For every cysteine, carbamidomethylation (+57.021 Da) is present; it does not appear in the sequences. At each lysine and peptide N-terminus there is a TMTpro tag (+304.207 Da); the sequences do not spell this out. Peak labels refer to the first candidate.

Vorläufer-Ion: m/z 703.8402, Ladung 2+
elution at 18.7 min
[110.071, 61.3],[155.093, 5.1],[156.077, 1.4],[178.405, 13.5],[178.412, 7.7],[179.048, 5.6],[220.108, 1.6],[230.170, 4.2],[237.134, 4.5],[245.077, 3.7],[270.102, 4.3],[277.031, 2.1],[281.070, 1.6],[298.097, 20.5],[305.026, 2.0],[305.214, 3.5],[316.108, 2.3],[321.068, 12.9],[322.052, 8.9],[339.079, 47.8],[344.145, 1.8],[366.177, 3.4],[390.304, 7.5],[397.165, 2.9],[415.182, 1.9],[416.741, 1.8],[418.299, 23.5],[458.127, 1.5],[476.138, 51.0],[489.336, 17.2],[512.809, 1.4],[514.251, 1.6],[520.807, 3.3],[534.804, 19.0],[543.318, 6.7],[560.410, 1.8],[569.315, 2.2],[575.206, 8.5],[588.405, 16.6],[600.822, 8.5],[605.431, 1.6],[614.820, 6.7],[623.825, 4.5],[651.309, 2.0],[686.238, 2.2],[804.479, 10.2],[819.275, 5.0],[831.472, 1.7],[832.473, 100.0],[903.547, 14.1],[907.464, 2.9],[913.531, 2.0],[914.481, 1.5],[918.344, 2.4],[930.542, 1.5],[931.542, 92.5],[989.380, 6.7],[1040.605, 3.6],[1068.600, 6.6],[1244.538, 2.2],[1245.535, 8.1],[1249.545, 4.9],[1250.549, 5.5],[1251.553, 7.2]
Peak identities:
110.071: immonium H
179.048: y1
237.134: internal-VH
245.077: internal-DE
270.102: internal-HC-CO
298.097: internal-HC
305.214: whole tag
321.068: y2-H2O
339.079: y2
344.145: internal-VDE
366.177: internal-EVH
390.304: a1
397.165: internal-VHC
415.182: internal-AVDE
418.299: b1
458.127: y3-H2O
476.138: y3
489.336: b2
534.804: b7++
560.410: a3
575.206: y4
588.405: b3
614.820: b8++
686.238: y5-H2O
804.479: a5
819.275: y6
832.473: b5
903.547: a6
913.531: b6-H2O
918.344: y7
931.542: b6
989.380: y8
1040.605: a7
1068.600: b7
Hits:
1. IAVDEVHCC: 0.99
Formula: C52[13C]7H96N14[15N]2O19S2 | Calculated monoisotopic mass: 1405.6655 Da | Precursor error: +0.3 ppm | Intensity explained: 83% | Cleavages seen: 7 of 8 | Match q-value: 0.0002 | Organism: Homo sapiens | Termini: one end was not made by the enzyme

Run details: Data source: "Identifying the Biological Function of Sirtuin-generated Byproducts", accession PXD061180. Organism of origin: Homo sapiens. Conditions of this sample: strain: HCT116; material: cell lysate; extract: soluble fraction after 48-58 °C heat gradient; multiplexed treatments: water control, O-acetyl-ADP-ribose, ADP-ribose, nicotinamide, NAD, AMP (1 mM each). Enzymatic digestion was performed using trypsin. Instrument: Orbitrap Fusion Lumos, HCD.